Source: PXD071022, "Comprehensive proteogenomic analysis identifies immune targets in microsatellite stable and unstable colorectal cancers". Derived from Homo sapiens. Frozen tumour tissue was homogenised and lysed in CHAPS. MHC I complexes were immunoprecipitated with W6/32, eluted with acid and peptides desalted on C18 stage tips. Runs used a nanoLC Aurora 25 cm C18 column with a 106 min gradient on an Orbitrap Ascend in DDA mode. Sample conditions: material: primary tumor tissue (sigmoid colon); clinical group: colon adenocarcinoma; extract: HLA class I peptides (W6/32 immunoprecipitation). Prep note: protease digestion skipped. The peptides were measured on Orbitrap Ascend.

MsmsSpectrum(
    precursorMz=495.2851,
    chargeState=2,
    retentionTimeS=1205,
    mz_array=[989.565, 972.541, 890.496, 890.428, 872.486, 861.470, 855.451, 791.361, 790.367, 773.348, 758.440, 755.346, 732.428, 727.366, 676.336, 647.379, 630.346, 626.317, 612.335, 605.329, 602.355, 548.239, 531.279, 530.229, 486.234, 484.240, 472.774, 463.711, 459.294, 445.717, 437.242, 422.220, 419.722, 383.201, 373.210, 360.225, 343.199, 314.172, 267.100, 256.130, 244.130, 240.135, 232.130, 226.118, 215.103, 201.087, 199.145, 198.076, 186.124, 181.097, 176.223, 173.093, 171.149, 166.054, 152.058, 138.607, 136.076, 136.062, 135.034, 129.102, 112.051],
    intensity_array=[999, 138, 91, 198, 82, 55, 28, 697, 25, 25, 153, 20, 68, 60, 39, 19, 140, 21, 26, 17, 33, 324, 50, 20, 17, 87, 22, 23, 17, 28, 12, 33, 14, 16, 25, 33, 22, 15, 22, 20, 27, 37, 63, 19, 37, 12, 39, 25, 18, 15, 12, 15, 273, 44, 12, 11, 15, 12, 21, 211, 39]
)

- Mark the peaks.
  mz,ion
989.57,precursor
758.44,b7
630.35,b6
872.49,b8
732.43,y7
232.13,y2
861.47,y8
531.28,b5
215.10,y2-NH3
240.14,b2-H2O
602.36,a6
360.23,y3
855.45,b8-NH3
612.34,b6-H2O
343.20,y3-NH3
459.29,y4

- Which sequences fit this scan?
  KESSVVKNV (confidence 99%)

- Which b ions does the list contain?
  b5, b6, b7 and b8.